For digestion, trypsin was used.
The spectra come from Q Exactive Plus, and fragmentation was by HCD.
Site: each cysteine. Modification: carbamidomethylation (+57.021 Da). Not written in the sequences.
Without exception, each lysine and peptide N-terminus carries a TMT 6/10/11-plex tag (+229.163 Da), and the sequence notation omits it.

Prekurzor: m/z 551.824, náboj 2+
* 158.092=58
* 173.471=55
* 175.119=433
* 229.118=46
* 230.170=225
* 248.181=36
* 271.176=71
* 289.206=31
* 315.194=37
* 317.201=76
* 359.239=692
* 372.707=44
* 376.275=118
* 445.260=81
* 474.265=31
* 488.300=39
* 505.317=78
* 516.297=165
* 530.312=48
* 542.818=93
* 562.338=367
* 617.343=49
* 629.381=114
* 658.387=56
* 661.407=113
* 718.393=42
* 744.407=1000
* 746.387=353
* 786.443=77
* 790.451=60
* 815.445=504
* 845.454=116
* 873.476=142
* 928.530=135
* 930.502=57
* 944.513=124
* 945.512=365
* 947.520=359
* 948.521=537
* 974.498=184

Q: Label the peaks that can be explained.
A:
- 158.092: y1-NH3
- 175.119: y1
- 229.118: internal-LD
- 230.170: whole tag
- 271.176: y2-NH3
- 289.206: a1
- 317.201: b1
- 359.239: y3
- 445.260: b2
- 474.265: y4
- 488.300: a3
- 516.297: b3
- 542.818: p-H2O++
- 629.381: b4
- 658.387: y6
- 744.407: b5
- 786.443: y7
- 815.445: b6
- 928.530: b7

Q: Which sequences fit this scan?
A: SQALDAIR - confident, 99%

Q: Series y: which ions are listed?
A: y1, y3, y4, y6 and y7.